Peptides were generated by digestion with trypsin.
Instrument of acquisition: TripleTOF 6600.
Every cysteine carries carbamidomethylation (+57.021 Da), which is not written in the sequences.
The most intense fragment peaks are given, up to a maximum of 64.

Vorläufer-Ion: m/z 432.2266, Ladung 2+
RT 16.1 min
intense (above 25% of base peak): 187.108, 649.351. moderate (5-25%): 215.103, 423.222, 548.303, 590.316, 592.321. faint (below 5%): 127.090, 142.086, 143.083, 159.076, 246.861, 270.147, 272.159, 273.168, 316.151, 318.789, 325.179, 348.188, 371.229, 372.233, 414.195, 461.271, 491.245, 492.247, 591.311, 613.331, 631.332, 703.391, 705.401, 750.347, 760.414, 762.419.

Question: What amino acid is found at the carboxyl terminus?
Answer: Lysine, written K.

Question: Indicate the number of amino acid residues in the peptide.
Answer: 8 amino acid residues.

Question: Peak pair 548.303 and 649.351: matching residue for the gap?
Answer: A gap of 101.048 fits threonine (T), residue mass 101.048.

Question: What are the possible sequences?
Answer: DVTSLNSK [0.99]

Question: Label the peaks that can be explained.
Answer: 187.108 a2; 215.103 b2; 316.151 b3; 325.179 y6²⁺; 348.188 y3; 423.222 precursor-H2O²⁺; 461.271 y4; 548.303 y5; 649.351 y6
Probable second peptide in the scan: TGIVGASEK (2+), giving 159.076 b2; 272.159 b3; 371.229 b4; 491.245 y5; 590.316 y6; 760.414 y8